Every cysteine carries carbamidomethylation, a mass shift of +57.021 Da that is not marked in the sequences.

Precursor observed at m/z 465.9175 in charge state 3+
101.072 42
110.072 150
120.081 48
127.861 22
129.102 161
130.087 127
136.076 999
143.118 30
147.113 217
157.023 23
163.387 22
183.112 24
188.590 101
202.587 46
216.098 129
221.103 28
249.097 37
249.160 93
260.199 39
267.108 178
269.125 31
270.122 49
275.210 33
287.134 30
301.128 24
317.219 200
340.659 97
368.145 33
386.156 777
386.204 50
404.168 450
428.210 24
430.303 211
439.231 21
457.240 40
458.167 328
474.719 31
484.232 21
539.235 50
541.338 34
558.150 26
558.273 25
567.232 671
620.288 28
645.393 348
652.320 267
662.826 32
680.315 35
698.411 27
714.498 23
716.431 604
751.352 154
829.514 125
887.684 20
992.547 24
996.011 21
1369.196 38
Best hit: HEHYLASQIGIK
Estimated probability: 0.99
Explained intensity: 84% | Bonds covered: 9 of 11 | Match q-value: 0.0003 | Protein's organism: Sordaria macrospora | Measured neutral mass: 1394.731 Da | Order not shown by the fragments: H1-E2, S7-Q8
What each peak is:
101.072	imm(Q)
110.072	imm(H)
129.102	y1-H2O
130.087	y1-NH3
136.076	imm(Y)
147.113	y1
202.587	b3 2+
216.098	int(SQ)
249.097	b2-H2O
260.199	y2
267.108	b2
269.125	int(ASQ-H2O)
287.134	int(ASQ)
301.128	int(HY)
317.219	y3
340.659	b5 2+
386.156	b3-H2O
386.204	int(SQIG)
404.168	b3
430.303	y4
474.719	b8-H2O 2+
539.235	a4
541.338	y5-NH3
567.232	b4
645.393	y6
652.320	a5
680.315	b5
716.431	y7
751.352	b6
829.514	y8

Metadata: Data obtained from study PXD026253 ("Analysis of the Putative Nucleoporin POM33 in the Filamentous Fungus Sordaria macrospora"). Organism(s): Sordaria macrospora. Sample details: material: mycelium; medium: biomalt maize medium (BMM), liquid; time: 3 days growth; extract: anti-TagRFP-T pulldown, in-gel tryptic digest. Protein cleavage by trypsin. Measurements were performed with Q Exactive HF as the instrument. Peaks come from MaxQuant's processed lists, in which most multiply charged fragments are given as 1+.